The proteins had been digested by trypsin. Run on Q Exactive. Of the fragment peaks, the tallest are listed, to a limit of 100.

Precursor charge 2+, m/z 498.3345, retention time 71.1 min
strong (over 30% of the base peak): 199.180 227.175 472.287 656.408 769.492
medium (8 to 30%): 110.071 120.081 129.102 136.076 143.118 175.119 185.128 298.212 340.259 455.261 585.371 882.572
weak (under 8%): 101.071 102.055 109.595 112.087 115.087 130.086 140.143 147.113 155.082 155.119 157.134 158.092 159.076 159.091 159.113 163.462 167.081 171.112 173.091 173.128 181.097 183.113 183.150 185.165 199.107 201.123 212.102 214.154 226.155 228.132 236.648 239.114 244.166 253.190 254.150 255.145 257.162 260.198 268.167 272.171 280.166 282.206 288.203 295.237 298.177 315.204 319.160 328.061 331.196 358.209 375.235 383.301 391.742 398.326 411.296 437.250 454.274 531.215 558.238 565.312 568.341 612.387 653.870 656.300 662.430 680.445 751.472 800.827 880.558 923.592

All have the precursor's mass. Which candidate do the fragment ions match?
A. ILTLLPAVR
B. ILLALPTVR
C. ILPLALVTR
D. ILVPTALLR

Best fit: B

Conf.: high
Matched peaks:
112.087 → imm(R-NH3)
157.134 → internal LA-CO
158.092 → y1-NH3
171.112 → internal PT-CO
173.128 → internal TV-CO
175.119 → y1
181.097 → internal PT-H2O
183.113 → internal TV-H2O
185.128 → internal LA
199.107 → internal PT
199.180 → a2
201.123 → internal TV
227.175 → b2
228.132 → y4-NH3++
236.648 → y4++
257.162 → y2-NH3
280.166 → internal PTV-H2O
298.177 → internal PTV
298.212 → internal LLA
340.259 → b3
358.209 → y3-NH3
375.235 → y3
383.301 → a4
411.296 → b4
454.274 → y4-H2O
455.261 → y4-NH3
472.287 → y4
568.341 → y5-NH3
585.371 → y5
656.408 → y6
769.492 → y7
882.572 → y8